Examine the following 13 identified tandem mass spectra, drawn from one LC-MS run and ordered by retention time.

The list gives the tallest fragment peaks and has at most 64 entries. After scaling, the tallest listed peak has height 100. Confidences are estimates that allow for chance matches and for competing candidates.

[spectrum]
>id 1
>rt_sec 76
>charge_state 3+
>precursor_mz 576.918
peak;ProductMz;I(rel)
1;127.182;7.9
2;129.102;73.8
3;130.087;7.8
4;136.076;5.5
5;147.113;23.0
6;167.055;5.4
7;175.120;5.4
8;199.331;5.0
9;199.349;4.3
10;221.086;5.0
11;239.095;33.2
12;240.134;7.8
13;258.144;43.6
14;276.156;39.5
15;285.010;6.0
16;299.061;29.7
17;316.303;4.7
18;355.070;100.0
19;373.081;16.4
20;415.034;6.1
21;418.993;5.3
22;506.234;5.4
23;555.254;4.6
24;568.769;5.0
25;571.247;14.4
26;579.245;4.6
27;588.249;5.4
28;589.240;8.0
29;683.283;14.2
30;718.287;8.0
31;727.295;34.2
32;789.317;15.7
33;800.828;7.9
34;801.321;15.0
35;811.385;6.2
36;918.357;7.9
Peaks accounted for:
y1: 147.113
y2: 276.156
y5: 683.283
y6: 811.385
y8 2+: 506.234
y13 2+: 800.828
b5: 589.240
b6: 718.287
b7: 789.317
b8: 918.357
b10 2+: 588.249
b12 2+: 727.295
y1-H2O: 129.102
y1-NH3: 130.087
y2-H2O: 258.144
b10-H2O 2+: 579.245
p-NH3 3+: 571.247
immonium Y: 136.076
Call: KGC(+57.02)QDEAEKEYDEK (0.99)
Modified residues: carbamidomethylation on C3 | Formula: C70H109N19O30S | Cleavages seen: 9 of 13 | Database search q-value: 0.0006 | Neutral mass: 1727.732 Da

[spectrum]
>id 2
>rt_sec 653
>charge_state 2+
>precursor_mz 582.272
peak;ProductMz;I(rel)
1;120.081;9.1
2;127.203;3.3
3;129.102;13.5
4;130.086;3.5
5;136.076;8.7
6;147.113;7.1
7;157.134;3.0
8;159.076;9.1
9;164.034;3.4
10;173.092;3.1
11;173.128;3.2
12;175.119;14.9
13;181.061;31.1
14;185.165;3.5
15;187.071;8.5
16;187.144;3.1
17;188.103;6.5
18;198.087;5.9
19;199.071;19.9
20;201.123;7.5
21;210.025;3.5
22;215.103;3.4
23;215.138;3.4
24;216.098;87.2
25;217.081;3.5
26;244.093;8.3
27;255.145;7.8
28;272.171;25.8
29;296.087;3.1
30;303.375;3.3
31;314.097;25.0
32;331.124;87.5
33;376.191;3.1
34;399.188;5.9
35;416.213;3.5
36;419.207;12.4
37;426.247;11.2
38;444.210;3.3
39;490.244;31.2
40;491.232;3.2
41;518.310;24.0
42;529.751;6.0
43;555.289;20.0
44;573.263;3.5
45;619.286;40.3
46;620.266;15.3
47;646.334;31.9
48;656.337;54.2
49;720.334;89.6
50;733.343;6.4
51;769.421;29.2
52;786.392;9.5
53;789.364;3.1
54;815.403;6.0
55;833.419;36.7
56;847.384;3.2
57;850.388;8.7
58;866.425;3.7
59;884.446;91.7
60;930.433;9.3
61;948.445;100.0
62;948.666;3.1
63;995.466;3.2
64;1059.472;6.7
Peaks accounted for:
y1: 175.119
y2: 272.171
y3: 419.207
y4: 490.244
y5: 619.286
y6: 720.334
y7: 833.419
y8: 948.445
b2: 216.098
b3: 331.124
b4: 444.210
y2-NH3: 255.145
y4-CH4SO: 426.247
y5-CH4SO: 555.289
y6-CH4SO: 656.337
y7-CH4SO: 769.421
y7-H2O: 815.403
y8-CH4SO: 884.446
y8-H2O: 930.433
y9-NH3: 1059.472
y9-H2O 2+: 529.751
b2-H2O: 198.087
b2-NH3: 199.071
b3-NH3: 314.097
a2: 188.103
a4: 416.213
p-H2O 2+: 573.263
LT-CO internal: 187.144
LT internal: 215.138
QD internal: 244.093
Call: SQDLTEAM(+15.99)PR (0.99)
Modified residues: oxidation on M8 | Formula: C46H78N14O19S | Cleavages seen: 8 of 9 | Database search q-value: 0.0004 | Neutral mass: 1162.529 Da

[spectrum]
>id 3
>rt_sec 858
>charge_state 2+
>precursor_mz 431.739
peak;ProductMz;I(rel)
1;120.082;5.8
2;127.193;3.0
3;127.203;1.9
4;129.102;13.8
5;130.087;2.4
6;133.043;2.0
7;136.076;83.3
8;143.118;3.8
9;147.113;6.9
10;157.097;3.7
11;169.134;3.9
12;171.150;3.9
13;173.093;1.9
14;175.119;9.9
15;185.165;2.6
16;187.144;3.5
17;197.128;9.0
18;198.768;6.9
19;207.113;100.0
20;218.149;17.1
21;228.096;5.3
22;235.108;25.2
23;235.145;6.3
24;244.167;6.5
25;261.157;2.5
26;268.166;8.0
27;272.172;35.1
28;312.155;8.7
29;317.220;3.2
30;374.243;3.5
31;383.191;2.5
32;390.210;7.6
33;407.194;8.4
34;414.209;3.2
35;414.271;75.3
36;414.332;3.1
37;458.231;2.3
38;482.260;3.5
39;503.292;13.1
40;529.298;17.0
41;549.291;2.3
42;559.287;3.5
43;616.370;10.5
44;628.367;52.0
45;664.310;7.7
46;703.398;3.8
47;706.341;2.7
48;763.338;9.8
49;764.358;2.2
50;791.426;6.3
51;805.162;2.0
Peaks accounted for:
y1: 147.113
y2: 218.149
y3: 317.220
y4: 414.271
y5: 529.298
y6: 628.367
y7: 791.426
b2: 235.108
y1-H2O: 129.102
y1-NH3: 130.087
a2: 207.113
PV-CO internal: 169.134
PV internal: 197.128
PVA internal: 268.166
VDP internal: 312.155
DPVA internal: 383.191
immonium Y: 136.076
Call: AYVDPVAK (0.99)
Modified residues: none | Formula: C40H63N9O12 | Cleavages seen: 7 of 7 | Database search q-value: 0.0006 | Neutral mass: 861.463 Da

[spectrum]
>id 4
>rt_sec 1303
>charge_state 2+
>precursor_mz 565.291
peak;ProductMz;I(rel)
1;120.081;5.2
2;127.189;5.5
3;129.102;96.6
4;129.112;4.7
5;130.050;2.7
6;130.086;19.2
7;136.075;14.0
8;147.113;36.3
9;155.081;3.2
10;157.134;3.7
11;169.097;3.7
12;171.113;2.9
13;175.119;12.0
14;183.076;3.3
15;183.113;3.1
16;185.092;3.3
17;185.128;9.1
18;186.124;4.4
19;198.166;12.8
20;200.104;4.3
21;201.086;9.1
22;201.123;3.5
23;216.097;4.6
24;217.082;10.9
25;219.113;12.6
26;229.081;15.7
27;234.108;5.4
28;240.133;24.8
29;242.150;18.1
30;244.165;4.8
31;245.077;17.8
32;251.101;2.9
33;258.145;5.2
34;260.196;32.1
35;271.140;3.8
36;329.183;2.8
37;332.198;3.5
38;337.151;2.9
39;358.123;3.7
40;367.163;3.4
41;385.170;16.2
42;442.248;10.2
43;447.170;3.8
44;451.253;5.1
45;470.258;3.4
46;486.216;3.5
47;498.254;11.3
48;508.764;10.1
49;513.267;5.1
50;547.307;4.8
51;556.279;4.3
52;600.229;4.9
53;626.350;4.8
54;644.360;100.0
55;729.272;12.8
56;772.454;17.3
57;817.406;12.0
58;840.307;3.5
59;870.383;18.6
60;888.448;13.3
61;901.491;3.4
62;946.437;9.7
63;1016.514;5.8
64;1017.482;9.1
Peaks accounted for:
y1: 147.113
y2: 260.196
y5: 547.307
y6: 644.360
y7: 772.454
y8: 901.491
y8 2+: 451.253
y9: 1016.514
y9 2+: 508.764
b2: 229.081
b3: 358.123
b4: 486.216
b8: 870.383
y1-H2O: 129.102
y1-NH3: 130.086
y6-H2O: 626.350
y8-H2O 2+: 442.248
a2: 201.086
p-H2O 2+: 556.279
PA internal: 169.097
SE internal: 217.082
EK-H2O internal: 240.133
DE internal: 245.077
EK internal: 258.145
PASE internal: 385.170
PASEI internal: 498.254
Call: (+42.01)-ADEKPASEIK (0.99)
Modified residues: acetylation on the N-terminus | Formula: C48H80N12O19 | Cleavages seen: 7 of 9 | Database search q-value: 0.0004 | Neutral mass: 1128.567 Da

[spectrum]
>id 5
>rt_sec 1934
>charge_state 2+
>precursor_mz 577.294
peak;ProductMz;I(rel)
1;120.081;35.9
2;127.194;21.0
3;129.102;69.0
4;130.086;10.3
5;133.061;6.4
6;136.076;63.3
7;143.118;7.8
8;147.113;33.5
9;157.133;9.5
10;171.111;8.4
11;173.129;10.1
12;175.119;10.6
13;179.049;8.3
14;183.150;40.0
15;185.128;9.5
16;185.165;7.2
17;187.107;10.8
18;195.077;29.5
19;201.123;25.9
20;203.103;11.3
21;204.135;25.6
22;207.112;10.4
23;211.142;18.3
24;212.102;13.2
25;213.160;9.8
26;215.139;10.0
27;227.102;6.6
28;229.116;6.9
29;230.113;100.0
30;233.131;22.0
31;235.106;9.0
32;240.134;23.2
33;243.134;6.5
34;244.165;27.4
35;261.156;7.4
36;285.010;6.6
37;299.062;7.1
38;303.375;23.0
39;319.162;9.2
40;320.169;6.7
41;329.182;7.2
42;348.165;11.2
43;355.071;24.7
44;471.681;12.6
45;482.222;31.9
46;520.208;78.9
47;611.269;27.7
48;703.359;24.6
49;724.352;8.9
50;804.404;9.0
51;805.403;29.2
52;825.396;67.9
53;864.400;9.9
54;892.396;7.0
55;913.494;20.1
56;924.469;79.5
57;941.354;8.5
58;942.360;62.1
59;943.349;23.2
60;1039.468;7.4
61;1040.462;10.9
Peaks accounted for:
y1: 147.113
y2: 204.135
y3: 319.162
y4: 482.222
y5: 611.269
y6: 724.352
y7: 825.396
y8: 924.469
b2: 230.113
b3: 329.182
y1-H2O: 129.102
y1-NH3: 130.086
y2-NH3: 187.107
b2-H2O: 212.102
immonium Y: 136.076
Call: TQVTIEYDGK (0.99)
Modified residues: none | Formula: C50H80N12O19 | Cleavages seen: 8 of 9 | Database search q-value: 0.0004 | Neutral mass: 1152.573 Da

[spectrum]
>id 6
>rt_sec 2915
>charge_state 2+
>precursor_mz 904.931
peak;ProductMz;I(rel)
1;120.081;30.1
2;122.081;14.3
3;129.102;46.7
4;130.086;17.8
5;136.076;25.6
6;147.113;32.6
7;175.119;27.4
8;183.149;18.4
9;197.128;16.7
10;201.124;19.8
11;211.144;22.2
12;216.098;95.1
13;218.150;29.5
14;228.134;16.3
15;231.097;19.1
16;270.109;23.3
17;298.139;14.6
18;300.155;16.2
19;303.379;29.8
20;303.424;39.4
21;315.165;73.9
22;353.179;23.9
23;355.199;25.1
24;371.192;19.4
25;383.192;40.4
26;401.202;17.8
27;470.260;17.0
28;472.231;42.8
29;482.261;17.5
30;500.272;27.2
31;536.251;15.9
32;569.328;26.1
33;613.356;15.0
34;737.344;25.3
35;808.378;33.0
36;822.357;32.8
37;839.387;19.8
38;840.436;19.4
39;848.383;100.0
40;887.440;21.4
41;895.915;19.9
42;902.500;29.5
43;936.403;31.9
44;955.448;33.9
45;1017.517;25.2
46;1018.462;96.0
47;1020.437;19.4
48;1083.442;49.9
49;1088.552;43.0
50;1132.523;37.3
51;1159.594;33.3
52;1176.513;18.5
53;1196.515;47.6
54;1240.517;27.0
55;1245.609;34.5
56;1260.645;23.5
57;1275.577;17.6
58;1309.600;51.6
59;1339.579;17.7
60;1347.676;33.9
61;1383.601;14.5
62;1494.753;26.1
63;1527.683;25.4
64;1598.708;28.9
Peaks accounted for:
y1: 147.113
y2: 218.150
y6: 737.344
y7: 808.378
y8: 955.448
y12: 1383.601
y14: 1527.683
y15: 1598.708
y16 2+: 848.383
b2: 211.144
y1-H2O: 129.102
y1-NH3: 130.086
y2-NH3: 201.124
y16-H2O 2+: 839.387
a2: 183.149
p-H2O 2+: 895.915
AGS internal: 216.098
immonium F: 120.081
Call: IPAGSGENQFAFNEEAK (0.99)
Modified residues: none | Formula: C79H117N21O28 | Cleavages seen: 9 of 16 | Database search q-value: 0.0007 | Neutral mass: 1807.847 Da

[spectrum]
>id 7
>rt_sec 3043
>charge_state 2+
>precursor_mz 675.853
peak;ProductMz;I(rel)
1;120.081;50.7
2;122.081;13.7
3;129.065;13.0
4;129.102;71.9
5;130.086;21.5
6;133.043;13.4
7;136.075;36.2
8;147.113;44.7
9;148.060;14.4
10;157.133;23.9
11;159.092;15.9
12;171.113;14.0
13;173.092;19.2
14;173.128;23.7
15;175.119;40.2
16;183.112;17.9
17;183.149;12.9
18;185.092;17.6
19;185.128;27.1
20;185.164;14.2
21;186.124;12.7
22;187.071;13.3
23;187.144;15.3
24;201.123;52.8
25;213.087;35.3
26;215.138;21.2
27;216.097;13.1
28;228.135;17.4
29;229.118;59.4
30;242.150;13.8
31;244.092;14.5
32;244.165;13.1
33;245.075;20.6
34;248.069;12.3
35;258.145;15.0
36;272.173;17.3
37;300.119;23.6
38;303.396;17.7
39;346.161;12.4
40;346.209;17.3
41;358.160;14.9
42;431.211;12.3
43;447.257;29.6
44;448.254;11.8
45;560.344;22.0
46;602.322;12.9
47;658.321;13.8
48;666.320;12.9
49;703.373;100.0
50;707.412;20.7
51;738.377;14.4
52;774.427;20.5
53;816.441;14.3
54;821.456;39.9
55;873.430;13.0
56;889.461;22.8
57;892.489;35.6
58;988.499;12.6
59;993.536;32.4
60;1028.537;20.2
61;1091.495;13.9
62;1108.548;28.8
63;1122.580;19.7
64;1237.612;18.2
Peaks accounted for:
y1: 147.113
y3: 346.209
y4: 447.257
y5: 560.344
y6: 707.412
y7: 821.456
y8: 892.489
y9: 993.536
y10: 1122.580
y11: 1237.612
b2: 229.118
b3: 358.160
y1-H2O: 129.102
y1-NH3: 130.086
y2-NH3: 258.145
a2: 201.123
immonium F: 120.081
Call: LDETANFLTAQK (0.99)
Modified residues: none | Formula: C59H95N15O21 | Cleavages seen: 10 of 11 | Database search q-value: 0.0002 | Neutral mass: 1349.691 Da

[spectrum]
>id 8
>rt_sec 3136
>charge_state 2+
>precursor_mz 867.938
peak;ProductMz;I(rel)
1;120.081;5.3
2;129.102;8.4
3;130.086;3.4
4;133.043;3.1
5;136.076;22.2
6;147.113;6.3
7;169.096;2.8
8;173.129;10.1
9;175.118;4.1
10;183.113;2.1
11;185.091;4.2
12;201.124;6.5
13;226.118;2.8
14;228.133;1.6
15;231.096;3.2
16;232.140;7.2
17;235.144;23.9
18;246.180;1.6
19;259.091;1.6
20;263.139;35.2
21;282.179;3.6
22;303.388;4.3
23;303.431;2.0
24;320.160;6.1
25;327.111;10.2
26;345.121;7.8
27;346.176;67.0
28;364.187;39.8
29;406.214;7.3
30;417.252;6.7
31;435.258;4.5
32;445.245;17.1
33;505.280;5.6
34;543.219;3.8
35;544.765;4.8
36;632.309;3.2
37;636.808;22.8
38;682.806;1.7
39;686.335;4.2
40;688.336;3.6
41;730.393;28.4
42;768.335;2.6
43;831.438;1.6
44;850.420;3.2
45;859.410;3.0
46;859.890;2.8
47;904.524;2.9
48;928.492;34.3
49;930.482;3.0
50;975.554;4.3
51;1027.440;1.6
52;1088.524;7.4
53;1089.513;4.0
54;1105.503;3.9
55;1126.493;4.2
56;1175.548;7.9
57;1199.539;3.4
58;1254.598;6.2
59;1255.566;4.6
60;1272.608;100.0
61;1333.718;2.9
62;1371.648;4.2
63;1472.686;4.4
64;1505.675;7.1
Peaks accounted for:
y1: 147.113
y2: 246.180
y3: 406.214
y4: 505.280
y6: 730.393
y7: 831.438
y8: 928.492
y9: 1088.524
y9 2+: 544.765
y10: 1175.548
y11: 1272.608
y11 2+: 636.808
y12 2+: 686.335
b2: 263.139
b3: 364.187
y1-H2O: 129.102
y1-NH3: 130.086
y11-H2O: 1254.598
b3-H2O: 346.176
b4-H2O: 445.245
a2: 235.144
VT-CO internal: 173.129
VT-H2O internal: 183.113
PS internal: 185.091
VT internal: 201.124
PQ internal: 226.118
QV internal: 228.133
PSC(+57.02)-H2O internal: 327.111
PSC(+57.02) internal: 345.121
immonium C(cam): 133.043
immonium Y: 136.076
Call: YVTVPSC(+57.02)PTPQVC(+57.02)VK (0.90)
Modified residues: carbamidomethylation on C7 and carbamidomethylation on C13 | Formula: C76H123N19O23S2 | Cleavages seen: 12 of 14 | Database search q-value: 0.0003 | Neutral mass: 1733.861 Da

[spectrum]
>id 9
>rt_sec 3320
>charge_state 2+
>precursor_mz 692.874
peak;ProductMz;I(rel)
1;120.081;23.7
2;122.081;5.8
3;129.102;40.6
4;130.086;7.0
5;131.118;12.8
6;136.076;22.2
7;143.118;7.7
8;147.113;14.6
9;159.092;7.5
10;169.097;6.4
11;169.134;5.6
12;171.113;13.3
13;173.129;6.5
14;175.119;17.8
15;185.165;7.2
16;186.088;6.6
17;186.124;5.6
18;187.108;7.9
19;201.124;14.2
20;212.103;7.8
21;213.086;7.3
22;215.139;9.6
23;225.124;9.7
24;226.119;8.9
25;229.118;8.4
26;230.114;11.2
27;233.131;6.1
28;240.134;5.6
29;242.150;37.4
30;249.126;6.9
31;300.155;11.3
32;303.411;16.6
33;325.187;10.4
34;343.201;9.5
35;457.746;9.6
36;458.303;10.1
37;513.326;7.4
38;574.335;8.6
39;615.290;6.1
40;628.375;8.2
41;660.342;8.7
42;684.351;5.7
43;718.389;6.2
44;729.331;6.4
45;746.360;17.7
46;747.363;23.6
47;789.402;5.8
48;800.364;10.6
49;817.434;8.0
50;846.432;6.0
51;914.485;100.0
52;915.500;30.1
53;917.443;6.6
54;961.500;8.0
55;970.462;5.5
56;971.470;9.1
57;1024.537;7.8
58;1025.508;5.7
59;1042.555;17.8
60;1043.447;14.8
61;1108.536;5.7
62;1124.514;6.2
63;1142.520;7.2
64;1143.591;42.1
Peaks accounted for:
y1: 175.119
y5: 574.335
y7: 817.434
y8: 914.485
y8 2+: 457.746
y9: 1042.555
y10: 1143.591
b2: 242.150
b3: 343.201
y9-H2O: 1024.537
y9-NH3: 1025.508
b2-NH3: 225.124
b3-H2O: 325.187
p-NH3 2+: 684.351
immonium W: 159.092
Call: IQTQPGWANTLR (0.99)
Modified residues: none | Formula: C61H97N19O18 | Cleavages seen: 6 of 11 | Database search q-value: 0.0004 | Neutral mass: 1383.733 Da

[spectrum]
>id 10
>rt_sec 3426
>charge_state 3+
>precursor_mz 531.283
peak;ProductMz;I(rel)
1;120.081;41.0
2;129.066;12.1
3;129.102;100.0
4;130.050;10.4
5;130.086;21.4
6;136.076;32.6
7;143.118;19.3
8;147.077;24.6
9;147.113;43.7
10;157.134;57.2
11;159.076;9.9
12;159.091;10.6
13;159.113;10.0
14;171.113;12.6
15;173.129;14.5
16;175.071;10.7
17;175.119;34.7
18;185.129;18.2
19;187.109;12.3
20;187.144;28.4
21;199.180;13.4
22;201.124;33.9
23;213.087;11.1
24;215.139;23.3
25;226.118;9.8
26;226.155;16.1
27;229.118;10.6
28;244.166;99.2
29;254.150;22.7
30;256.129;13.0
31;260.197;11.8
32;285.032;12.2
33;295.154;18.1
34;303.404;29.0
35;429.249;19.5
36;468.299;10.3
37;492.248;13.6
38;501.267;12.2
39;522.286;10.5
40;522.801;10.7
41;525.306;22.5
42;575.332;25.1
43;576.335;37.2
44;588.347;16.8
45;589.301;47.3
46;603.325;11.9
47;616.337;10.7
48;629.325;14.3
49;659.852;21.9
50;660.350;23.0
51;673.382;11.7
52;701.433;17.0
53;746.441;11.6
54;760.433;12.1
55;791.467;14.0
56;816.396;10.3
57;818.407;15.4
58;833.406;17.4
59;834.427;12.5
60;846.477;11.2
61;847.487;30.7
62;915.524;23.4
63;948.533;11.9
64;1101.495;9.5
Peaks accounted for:
y1: 175.119
y5: 588.347
y6: 701.433
y8: 915.524
y11 2+: 616.337
y12 2+: 659.852
b2: 175.071
b3-H2O: 256.129
b11-H2O: 1101.495
a2: 147.077
y12 2+ isotope: 660.350
Call: SSVSSTQDVIDAVKR (0.90)
Modified residues: none | Formula: C65H114N20O26 | Cleavages seen: 7 of 14 | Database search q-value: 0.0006 | Neutral mass: 1590.827 Da

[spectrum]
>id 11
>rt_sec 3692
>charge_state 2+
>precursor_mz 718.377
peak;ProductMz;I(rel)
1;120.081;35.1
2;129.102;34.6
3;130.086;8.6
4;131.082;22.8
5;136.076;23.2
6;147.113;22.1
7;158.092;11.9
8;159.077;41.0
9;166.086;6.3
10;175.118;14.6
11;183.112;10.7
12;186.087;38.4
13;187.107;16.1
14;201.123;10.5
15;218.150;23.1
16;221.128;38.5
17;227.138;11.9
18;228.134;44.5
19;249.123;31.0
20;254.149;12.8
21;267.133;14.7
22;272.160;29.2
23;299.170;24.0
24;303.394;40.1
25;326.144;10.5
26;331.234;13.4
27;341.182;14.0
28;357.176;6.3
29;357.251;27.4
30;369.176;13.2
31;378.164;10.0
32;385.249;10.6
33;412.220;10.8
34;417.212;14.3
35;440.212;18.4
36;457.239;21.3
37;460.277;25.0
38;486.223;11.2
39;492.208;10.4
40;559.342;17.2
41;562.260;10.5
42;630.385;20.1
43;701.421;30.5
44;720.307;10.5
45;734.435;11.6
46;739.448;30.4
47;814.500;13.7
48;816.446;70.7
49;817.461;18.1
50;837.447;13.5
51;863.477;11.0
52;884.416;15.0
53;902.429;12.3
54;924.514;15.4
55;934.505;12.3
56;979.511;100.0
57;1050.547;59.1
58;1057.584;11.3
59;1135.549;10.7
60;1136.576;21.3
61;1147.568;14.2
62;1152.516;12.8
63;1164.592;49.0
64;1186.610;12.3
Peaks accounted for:
y1: 147.113
y2: 218.150
y3: 331.234
y4: 460.277
y5: 559.342
y6: 630.385
y7: 701.421
y8: 816.446
y9: 979.511
y10: 1050.547
y11: 1164.592
b2: 159.077
b3: 272.160
b5: 457.239
y1-H2O: 129.102
y1-NH3: 130.086
y2-NH3: 201.123
y11-NH3: 1147.568
b3-H2O: 254.149
b4-NH3: 369.176
b5-NH3: 440.212
a2: 131.082
NA-CO internal: 158.092
NA internal: 186.087
LN internal: 228.134
ALN internal: 299.170
DAAV internal: 357.176
immonium Y: 136.076
Call: SALNAYDAAVEIAK (0.99)
Modified residues: none | Formula: C63H102N16O22 | Cleavages seen: 12 of 13 | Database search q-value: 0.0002 | Neutral mass: 1434.739 Da

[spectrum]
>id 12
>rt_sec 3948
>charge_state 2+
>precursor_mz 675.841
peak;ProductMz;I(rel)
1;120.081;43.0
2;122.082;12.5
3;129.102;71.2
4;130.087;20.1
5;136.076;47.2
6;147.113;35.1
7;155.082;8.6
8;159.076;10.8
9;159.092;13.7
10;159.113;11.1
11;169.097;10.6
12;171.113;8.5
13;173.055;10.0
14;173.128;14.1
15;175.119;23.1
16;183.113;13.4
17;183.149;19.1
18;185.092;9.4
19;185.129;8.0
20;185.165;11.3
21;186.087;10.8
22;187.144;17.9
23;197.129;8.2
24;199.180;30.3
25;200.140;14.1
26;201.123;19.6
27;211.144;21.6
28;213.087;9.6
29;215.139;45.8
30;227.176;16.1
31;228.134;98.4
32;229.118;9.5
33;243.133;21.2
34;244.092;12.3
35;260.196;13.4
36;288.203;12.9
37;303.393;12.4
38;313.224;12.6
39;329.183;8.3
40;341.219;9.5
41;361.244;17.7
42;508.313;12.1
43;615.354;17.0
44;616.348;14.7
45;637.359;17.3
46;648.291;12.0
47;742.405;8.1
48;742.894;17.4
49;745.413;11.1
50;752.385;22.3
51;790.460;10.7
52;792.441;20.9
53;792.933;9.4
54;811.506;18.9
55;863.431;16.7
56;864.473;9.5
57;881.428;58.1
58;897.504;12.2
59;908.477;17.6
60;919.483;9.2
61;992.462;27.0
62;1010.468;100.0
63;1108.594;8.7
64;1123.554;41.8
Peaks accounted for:
y1: 147.113
y2: 260.196
y3: 361.244
y4: 508.313
y5: 637.359
y6: 752.385
y7: 881.428
y8: 1010.468
y9: 1123.554
b3: 228.134
b4: 341.219
y1-H2O: 129.102
y1-NH3: 130.087
y8-H2O: 992.462
a3: 200.140
a4: 313.224
GL internal: 171.113
TL-CO internal: 187.144
TL-H2O internal: 197.129
LL-CO internal: 199.180
TL internal: 215.139
LL internal: 227.176
LE internal: 243.133
immonium F: 120.081
Call: GGLLEEDEFTLK (0.99)
Modified residues: none | Formula: C60H95N13O22 | Cleavages seen: 9 of 11 | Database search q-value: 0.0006 | Neutral mass: 1349.667 Da

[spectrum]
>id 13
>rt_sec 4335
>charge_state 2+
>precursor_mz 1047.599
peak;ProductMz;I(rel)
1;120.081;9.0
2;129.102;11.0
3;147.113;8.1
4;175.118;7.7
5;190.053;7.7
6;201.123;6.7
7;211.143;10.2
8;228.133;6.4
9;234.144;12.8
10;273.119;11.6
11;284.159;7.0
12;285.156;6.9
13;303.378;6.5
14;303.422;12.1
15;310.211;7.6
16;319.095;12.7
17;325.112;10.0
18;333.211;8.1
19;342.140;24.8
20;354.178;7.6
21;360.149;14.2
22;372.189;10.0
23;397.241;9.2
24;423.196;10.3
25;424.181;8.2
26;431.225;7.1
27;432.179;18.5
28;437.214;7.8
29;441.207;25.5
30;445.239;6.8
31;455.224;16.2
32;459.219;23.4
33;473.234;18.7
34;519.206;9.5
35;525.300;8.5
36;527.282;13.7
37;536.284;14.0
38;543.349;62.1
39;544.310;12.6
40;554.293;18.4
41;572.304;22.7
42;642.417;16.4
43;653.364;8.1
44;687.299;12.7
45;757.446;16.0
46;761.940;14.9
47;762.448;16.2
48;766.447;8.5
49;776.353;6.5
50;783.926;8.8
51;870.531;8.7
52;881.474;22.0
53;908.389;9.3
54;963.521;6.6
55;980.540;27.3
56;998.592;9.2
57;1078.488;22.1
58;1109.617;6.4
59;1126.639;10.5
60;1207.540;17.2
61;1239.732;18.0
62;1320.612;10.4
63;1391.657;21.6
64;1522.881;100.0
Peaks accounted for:
y1: 147.113
y2: 234.144
y3: 333.211
y5: 543.349
y6: 642.417
y7: 757.446
y8: 870.531
y9: 998.592
y10: 1126.639
y11: 1239.732
y14: 1522.881
y14 2+: 761.940
b2: 201.123
b6: 473.234
b7: 572.304
y1-H2O: 129.102
y10-NH3: 1109.617
b6-H2O: 455.224
b7-H2O: 554.293
a6: 445.239
a7: 544.310
PL internal: 211.143
GAV internal: 228.133
SGGA internal: 273.119
VPS internal: 284.159
GGAV internal: 285.156
VPL internal: 310.211
PSVL internal: 397.241
PSVLQ internal: 525.300
PSVLQQ internal: 653.364
y14 2+ isotope: 762.448
Call: LSSGGAVPSVLQQIDVPLVSK (0.99)
Modified residues: none | Formula: C93H160N24O30 | Cleavages seen: 13 of 20 | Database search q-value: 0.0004 | Neutral mass: 2093.183 Da

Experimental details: For digestion, trypsin was used. Method used for fragmentation: HCD.